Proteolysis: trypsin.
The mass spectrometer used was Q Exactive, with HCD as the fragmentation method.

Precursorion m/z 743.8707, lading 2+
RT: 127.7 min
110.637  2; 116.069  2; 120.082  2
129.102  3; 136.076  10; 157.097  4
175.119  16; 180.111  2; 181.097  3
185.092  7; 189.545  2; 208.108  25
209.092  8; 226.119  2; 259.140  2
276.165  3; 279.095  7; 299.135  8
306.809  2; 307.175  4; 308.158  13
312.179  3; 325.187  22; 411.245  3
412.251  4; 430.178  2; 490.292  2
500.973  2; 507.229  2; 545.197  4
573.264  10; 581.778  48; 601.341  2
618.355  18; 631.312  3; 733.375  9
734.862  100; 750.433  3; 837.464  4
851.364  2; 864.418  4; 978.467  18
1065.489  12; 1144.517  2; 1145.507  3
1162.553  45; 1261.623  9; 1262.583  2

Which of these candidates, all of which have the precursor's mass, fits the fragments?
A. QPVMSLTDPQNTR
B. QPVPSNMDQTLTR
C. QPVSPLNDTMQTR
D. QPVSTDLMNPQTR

The peptide is QPVPSNMDQTLTR (B).

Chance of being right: 99%
Fragment ions: 175.12 y1 | 276.17 y2 | 490.29 y4 | 618.36 y5 | 733.38 y6 | 864.42 y7 | 978.47 y8 | 1065.49 y9 | 1162.55 y10 | 581.78 y10 2+ | 1261.62 y11 | 631.31 y11 2+ | 226.12 b2 | 325.19 b3 | 259.14 y2-NH3 | 601.34 y5-NH3 | 1145.51 y10-NH3 | 573.26 y10-NH3 2+ | 208.11 b2-H2O | 209.09 b2-NH3 | 307.18 b3-H2O | 308.16 b3-NH3 | 851.36 b8-H2O | 734.86 precursor-H2O 2+ | 157.10 internal PS-CO | 185.09 internal PS | 299.14 internal PSN | 545.20 internal PSNMD